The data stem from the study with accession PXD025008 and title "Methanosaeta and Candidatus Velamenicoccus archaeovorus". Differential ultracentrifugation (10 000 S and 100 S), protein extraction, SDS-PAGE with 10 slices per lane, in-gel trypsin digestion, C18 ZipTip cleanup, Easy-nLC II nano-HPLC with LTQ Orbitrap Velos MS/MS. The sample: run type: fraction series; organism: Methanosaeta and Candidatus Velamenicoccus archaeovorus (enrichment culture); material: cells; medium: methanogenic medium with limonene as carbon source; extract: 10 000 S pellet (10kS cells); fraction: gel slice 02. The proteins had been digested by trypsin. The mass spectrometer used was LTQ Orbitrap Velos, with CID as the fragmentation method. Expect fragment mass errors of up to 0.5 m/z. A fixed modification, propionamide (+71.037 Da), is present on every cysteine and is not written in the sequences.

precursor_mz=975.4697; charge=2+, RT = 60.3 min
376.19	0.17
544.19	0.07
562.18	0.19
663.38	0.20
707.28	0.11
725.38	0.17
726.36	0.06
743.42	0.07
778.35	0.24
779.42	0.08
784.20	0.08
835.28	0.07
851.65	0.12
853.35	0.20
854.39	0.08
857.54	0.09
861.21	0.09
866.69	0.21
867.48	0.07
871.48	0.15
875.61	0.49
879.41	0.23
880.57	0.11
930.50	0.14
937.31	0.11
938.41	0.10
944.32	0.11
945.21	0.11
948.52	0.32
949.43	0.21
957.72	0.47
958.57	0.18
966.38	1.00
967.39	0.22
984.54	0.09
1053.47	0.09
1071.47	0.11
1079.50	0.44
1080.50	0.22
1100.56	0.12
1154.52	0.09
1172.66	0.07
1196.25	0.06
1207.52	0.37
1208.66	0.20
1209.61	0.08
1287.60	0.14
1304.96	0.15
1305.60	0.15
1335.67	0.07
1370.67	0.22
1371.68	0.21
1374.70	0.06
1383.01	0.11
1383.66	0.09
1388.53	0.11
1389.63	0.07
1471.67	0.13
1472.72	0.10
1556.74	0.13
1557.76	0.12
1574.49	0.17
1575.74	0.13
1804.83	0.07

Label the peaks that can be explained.
- 376.19: y3 +TQK
- 663.38: y5 +TW
- 778.35: y6 +D
- 879.41: y7 +T
- 966.38: y8 +S
- 1079.50: y9 +I
- 1207.52: y10 +Q
- 1370.67: y11 +Y
- 1471.67: y12 +T
- 875.61: y14^2 +FM
- 743.42: b6
- 871.48: b7 +Q
- 984.54: b8 +I
- 1071.47: b9 +S
- 1172.66: b10 +T
- 1287.60: b11 +D
- 1388.53: b12 +T
- 544.19: y4-18
- 725.38: b6-18
- 853.35: b7-18
- 1053.47: b9-18
- 1154.52: b10-18
- 1556.74: b13-18
- 562.18: y4 or b5-18
- 726.36: b6-18 isotope
- 779.42: y6 isotope
- 880.57: y7 isotope
- 1080.50: y9 isotope
- 1208.66: y10 isotope
- 1371.68: y11 isotope
- 1389.63: b12 isotope
- 1472.72: y12 isotope
- 1557.76: b13-18 isotope

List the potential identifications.
TVFMTYQISTDTWTQK
Confidence in the match: 99%
Also possible: none

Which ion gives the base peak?
The identity of the m/z 966.38 peak is y8: the last 8 residues (STDTWTQK), charge 1+.